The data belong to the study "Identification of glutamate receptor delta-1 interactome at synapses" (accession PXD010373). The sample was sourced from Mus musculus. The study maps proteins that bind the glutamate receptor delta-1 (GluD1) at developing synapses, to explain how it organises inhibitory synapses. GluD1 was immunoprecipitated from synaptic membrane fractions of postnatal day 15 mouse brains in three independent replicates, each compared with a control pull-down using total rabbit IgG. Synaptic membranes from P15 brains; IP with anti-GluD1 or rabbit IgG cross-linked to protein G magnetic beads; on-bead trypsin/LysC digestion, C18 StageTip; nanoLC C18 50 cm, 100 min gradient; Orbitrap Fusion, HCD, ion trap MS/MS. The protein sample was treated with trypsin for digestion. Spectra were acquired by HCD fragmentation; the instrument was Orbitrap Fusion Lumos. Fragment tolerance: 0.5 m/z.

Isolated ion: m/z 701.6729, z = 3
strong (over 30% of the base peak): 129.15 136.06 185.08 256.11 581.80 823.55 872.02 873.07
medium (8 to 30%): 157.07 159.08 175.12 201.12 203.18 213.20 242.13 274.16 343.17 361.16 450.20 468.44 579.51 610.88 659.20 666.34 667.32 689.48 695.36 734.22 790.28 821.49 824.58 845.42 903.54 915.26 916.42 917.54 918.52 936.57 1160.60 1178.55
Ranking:
1. DSASPPEQLELDGWKATMK 90%
Mods: none
Calculated mass: 2101.9990 Da
Precursor mass error: -1.0 ppm
Matched intensity: 60%
Cleavages seen: 8 of 18
Assignments:
y4	450.20
y7	821.49
y8	936.57
y10	1178.55
y14++	823.55
y15++	872.02
y15+++	581.80
y16++	915.26
y16+++	610.88
b2	203.18
b3	274.16
b4	361.16
y1-H2O	129.15
y10-H2O	1160.60
b2-H2O	185.08
b3-H2O	256.11
b4-H2O	343.17
b7-H2O	666.34
a2	175.12
imm(W)	159.08